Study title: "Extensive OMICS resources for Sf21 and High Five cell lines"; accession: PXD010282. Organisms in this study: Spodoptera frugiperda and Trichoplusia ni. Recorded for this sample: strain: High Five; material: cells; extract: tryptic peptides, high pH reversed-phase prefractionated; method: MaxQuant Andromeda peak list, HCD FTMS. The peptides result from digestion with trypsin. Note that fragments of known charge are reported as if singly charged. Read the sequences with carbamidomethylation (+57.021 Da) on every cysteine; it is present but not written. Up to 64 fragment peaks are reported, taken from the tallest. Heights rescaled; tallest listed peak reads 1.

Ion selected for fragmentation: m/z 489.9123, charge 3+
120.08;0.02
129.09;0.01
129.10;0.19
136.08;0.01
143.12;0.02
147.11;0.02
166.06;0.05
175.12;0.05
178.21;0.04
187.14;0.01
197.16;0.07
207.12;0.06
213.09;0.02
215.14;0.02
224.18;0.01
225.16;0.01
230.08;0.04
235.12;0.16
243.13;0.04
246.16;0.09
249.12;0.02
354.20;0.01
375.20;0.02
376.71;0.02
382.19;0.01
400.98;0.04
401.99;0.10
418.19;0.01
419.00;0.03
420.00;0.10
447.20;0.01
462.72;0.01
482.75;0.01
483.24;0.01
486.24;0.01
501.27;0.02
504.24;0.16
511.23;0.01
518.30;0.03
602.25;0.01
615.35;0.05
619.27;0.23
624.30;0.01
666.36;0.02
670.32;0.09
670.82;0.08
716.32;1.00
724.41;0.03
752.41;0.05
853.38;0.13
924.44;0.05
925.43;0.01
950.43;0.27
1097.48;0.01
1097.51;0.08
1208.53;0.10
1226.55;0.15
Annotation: y(1) (175.12), y(2) (246.16), y(3) (375.20), y(4) (504.24), y(5) (619.27), y(6) (716.32), y(7) (853.38), y(8) (950.43), y(9) (1097.51), y(10) (1226.55), y(11)²⁺ (670.32), b(4) (518.30), b(5) (615.35), b(6) (752.41), b(6)²⁺ (376.71), b(8)²⁺ (482.75), y(4)-H2O (486.24), y(7)-H2O²⁺ (418.19), y(10)-H2O (1208.53), b(2)-H2O (224.18), b(2)-NH3 (225.16), b(3)-NH3 (354.20), b(4)-NH3 (501.27), a(6) (724.41), internal PH-CO (207.12), internal PN[+0.9840] (213.09), internal IE-CO (215.14), internal PH (235.12), internal IE (243.13), internal FPH (382.19), internal PHPN[+0.9840] (447.20), internal EFPH (511.23), imm(F) (120.08)
First choice: KIEFPHPN[+0.9840]EEAR
How sure: confident
Mods: deamidation on N8
Precursor error: -0.2 ppm
Bonds covered: 11 of 11
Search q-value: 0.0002
Measured neutral mass: 1466.715 Da